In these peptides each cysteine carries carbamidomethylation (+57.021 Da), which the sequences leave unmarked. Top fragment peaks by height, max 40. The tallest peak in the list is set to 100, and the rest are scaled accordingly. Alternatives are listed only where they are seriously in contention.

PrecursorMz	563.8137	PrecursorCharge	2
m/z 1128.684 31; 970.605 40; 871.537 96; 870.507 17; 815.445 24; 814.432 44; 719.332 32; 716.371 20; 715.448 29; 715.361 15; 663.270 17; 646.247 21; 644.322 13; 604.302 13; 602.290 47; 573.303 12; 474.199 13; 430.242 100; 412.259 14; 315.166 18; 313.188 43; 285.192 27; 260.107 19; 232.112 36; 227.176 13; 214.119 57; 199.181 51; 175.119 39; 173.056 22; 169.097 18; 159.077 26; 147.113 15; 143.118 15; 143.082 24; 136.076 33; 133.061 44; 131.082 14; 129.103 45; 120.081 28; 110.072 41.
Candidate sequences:
- AAAVVIGDPTGR (0.99)
Mods: none
Formula: C48H83N15O16
Monoisotopic mass: 1125.6142 Da
Cleavages seen: 7 of 11
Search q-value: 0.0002
From protein: Flagellar Member 5 (Tb09.211.4280, Q38D82)
Protein positions: 1556-1567
Protein's organism: Trypanosoma brucei
Order taken from the database: G7-D8, P9-G11
Annotation: 143.08 is b2, 175.12 is y1, 214.12 is b3, 285.19 is a4, 313.19 is b4, 412.26 is b5, 430.24 is y4, 602.29 is y6

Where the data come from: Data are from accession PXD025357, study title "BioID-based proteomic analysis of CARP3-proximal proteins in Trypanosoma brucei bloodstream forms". Taxon: Trypanosoma brucei. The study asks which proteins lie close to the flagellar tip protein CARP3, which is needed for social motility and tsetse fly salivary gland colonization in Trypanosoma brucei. Conditions of this sample: material: cells; time: bloodstream form. Enzymatic digestion was performed using trypsin. Instrument: Q Exactive. Where isotope peaks gave a fragment's charge, it was converted to its singly charged m/z.